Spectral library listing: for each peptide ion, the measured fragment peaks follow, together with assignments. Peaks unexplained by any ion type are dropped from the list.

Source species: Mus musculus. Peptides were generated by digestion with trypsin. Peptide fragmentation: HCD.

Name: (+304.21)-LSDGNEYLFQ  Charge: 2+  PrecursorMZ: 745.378
<peaks>
120.081 / 37.0% = imm. F,
136.076 / 62.8% = imm. Y,
147.076 / 54.1% = y1,
172.072 / 1.7% = GN internal,
226.082 / 1.0% = NE-H2O internal,
233.165 / 4.4% = LF-CO internal,
244.093 / 2.1% = NE internal,
249.160 / 2.2% = YL-CO internal,
261.160 / 2.0% = LF internal,
276.134 / 1.2% = y2-H2O,
277.118 / 9.3% = y2-NH3,
277.155 / 2.1% = YL internal,
294.145 / 39.2% = y2,
305.214 / 2.0% = intact tag,
390.303 / 2.5% = a1,
407.228 / 1.7% = y3,
418.298 / 15.6% = b1,
487.320 / 1.1% = b2-H2O,
505.331 / 5.5% = b2,
602.346 / 1.2% = b3-H2O,
620.357 / 16.4% = b3,
677.379 / 12.9% = b4,
763.427 / 1.6% = a5,
773.410 / 1.3% = b5-H2O,
791.422 / 25.5% = b5,
892.469 / 8.1% = a6,
902.453 / 3.0% = b6-H2O,
903.435 / 1.5% = b6-NH3,
920.464 / 100.0% = b6,
1055.533 / 13.7% = a7,
1065.514 / 2.8% = b7-H2O,
1066.502 / 3.3% = b7-NH3,
1083.527 / 65.4% = b7,
1168.617 / 7.2% = a8,
1178.597 / 1.6% = b8-H2O,
1179.585 / 2.3% = b8-NH3,
1196.611 / 35.4% = b8,
1315.689 / 2.3% = a9,
1343.683 / 5.5% = b9
</peaks>
Conf.: firm

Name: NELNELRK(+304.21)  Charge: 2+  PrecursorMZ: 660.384
<peaks>
216.098 / 15.6% = a2,
226.082 / 9.3% = b2-H2O,
244.093 / 44.0% = b2,
305.214 / 17.9% = intact tag,
339.166 / 8.1% = b3-H2O,
357.177 / 18.9% = b3,
425.277 / 4.8% = y4^2,
451.320 / 37.9% = y1,
471.220 / 5.4% = b4,
473.787 / 6.6% = y5-NH3^2,
482.300 / 5.5% = y5^2,
530.328 / 5.1% = y6-NH3^2,
538.841 / 58.8% = y6^2,
590.394 / 17.7% = y2-NH3,
600.263 / 9.5% = b5,
603.364 / 5.0% = y7^2,
607.421 / 5.0% = y2,
651.379 / 13.2% = parent-H2O^2,
651.870 / 100.0% = parent-NH3^2,
703.477 / 10.7% = y3-NH3,
720.505 / 6.9% = y3,
832.520 / 11.6% = y4-NH3,
869.447 / 22.9% = b7,
946.566 / 18.4% = y5-NH3,
963.589 / 13.3% = y5,
1059.647 / 6.2% = y6-NH3,
1076.674 / 10.5% = y6
</peaks>
Conf.: firm

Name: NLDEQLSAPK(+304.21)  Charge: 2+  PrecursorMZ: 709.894
<peaks>
200.139 / 12.0% = a2,
211.108 / 3.0% = b2-NH3,
217.082 / 1.8% = DE-CO internal,
228.134 / 13.3% = b2,
240.098 / 2.1% = EQ-H2O internal,
245.077 / 5.6% = DE internal,
258.108 / 3.1% = EQ internal,
305.214 / 2.8% = intact tag,
326.134 / 1.9% = b3-NH3,
343.161 / 5.8% = b3,
355.125 / 2.2% = DEQ-H2O internal,
358.160 / 1.5% = LDE internal,
373.135 / 8.8% = DEQ internal,
451.320 / 16.3% = y1,
472.203 / 5.1% = b4,
486.220 / 3.8% = LDEQ internal,
548.372 / 100.0% = y2,
583.235 / 2.3% = b5-NH3,
600.262 / 4.8% = b5,
619.409 / 18.8% = y3,
688.430 / 1.8% = y4-H2O,
696.320 / 2.0% = b6-NH3,
706.441 / 43.7% = y4,
713.346 / 5.5% = b6,
819.525 / 17.9% = y5,
853.404 / 2.2% = b8-H2O,
930.557 / 3.2% = y6-NH3,
947.584 / 4.4% = y6,
1076.625 / 2.2% = y7
</peaks>
Conf.: firm

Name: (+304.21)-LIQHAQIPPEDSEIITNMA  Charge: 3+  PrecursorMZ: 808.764
<peaks>
197.128 / 5.5% = IT-H2O internal,
215.139 / 4.7% = IT internal,
216.098 / 20.3% = TN internal,
218.096 / 5.7% = NM-CO internal,
221.096 / 9.0% = y2,
246.091 / 5.6% = NM internal,
324.155 / 9.0% = PPE internal,
342.129 / 4.7% = PED internal,
347.139 / 5.1% = TNM internal,
398.754 / 11.0% = b4^2,
418.299 / 6.8% = b1,
434.272 / 13.5% = b5^2,
439.182 / 20.5% = PPED internal,
498.302 / 41.4% = b6^2,
526.215 / 8.9% = PPEDS internal,
531.383 / 7.9% = b2,
554.844 / 44.0% = b7^2,
603.371 / 5.9% = b8^2,
655.257 / 49.2% = PPEDSE internal,
659.441 / 20.3% = b3,
716.417 / 7.5% = b10^2,
773.931 / 15.0% = b11^2,
796.501 / 11.7% = b4,
817.447 / 9.4% = b12^2,
867.537 / 11.3% = b5,
872.964 / 12.1% = b13-H2O^2,
873.464 / 14.9% = b13-H2O^2 M+1,
881.968 / 67.0% = b13^2,
938.507 / 19.0% = b14^2,
995.597 / 36.3% = b6,
1080.684 / 8.1% = a7,
1108.679 / 100.0% = b7
</peaks>
Conf.: firm

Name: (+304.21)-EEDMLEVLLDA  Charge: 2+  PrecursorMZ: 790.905
<peaks>
185.165 / 5.5% = VL-CO internal,
187.072 / 3.8% = y2-H2O,
199.180 / 6.9% = LL-CO internal,
201.124 / 6.3% = EV-CO internal,
205.082 / 10.1% = y2,
213.160 / 6.0% = VL internal,
227.175 / 9.0% = LL internal,
229.118 / 13.4% = EV internal,
243.134 / 19.1% = LE internal,
342.202 / 10.7% = LEV internal,
434.259 / 5.7% = b1,
563.295 / 3.9% = b2,
678.326 / 42.9% = b3,
809.367 / 100.0% = b4,
922.452 / 28.0% = b5,
1051.494 / 75.6% = b6,
1150.565 / 15.6% = b7
</peaks>
Conf.: firm

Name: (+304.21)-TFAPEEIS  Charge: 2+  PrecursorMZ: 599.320
<peaks>
120.081 / 5.4% = imm. F,
199.107 / 7.6% = PE-CO internal,
201.123 / 1.3% = y2-H2O,
209.092 / 1.3% = PE-H2O internal,
215.139 / 3.2% = EI-CO internal,
219.134 / 6.7% = y2,
227.102 / 24.4% = PE internal,
243.134 / 1.6% = EI internal,
259.092 / 2.7% = EE internal,
305.214 / 1.5% = intact tag,
338.134 / 2.7% = PEE-H2O internal,
356.145 / 30.3% = PEE internal,
406.262 / 6.0% = b1,
427.182 / 1.1% = APEE internal,
469.229 / 1.8% = PEEI internal,
525.337 / 2.2% = a2,
535.320 / 1.2% = b2-H2O,
553.331 / 16.0% = b2,
574.272 / 1.6% = y5,
596.373 / 6.2% = a3,
624.367 / 100.0% = b3,
822.467 / 2.8% = a5,
850.463 / 29.2% = b5,
951.510 / 8.1% = a6,
979.505 / 68.7% = b6
</peaks>
Conf.: firm